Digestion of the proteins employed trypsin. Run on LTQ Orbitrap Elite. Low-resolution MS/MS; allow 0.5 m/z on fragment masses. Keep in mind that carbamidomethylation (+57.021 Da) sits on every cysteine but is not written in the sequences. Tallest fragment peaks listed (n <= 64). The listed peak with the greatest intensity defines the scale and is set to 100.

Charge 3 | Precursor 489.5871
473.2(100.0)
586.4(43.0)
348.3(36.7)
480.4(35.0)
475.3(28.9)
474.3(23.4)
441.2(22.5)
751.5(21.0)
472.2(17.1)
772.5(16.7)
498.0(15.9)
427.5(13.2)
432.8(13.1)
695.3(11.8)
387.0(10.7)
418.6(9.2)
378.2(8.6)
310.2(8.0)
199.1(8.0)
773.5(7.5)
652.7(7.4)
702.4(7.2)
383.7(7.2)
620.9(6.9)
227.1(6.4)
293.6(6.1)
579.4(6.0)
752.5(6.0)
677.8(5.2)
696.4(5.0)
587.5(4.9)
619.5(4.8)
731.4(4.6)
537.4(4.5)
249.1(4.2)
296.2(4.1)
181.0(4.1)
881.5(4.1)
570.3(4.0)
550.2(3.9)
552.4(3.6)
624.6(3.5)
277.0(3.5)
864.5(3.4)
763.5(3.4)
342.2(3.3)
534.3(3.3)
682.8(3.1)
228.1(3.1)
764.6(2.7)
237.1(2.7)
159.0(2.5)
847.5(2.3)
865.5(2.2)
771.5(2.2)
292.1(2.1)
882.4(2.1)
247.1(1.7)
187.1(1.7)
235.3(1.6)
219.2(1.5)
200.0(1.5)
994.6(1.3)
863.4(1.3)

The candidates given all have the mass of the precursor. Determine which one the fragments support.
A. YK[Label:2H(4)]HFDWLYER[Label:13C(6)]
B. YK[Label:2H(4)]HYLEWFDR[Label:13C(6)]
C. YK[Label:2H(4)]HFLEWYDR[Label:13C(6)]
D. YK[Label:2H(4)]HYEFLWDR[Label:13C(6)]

A, which is YK[Label:2H(4)]HFDWLYER[Label:13C(6)]. Tally of matched b and y ions: 18 for A, 5 for B, 5 for C and 5 for D.

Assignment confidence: near certain
Annotated peaks: 310.2: y2; 473.2: y3; 237.1: y3^2+; 772.5: y5; 387.0: y5^2+; 296.2: b2; 695.3: b5; 348.3: b5^2+; 881.5: b6; 441.2: b6^2+; 498.0: b7^2+; 579.4: b8^2+; 292.1: y2-H2O; 552.4: a4; 378.2: y5-NH3^2+ or y5-H2O^2+; 586.4: y4 or y8^2+; 474.3: y3 iso1; 696.4: b5 iso1; 773.5: y5 iso1; 882.4: b6 iso1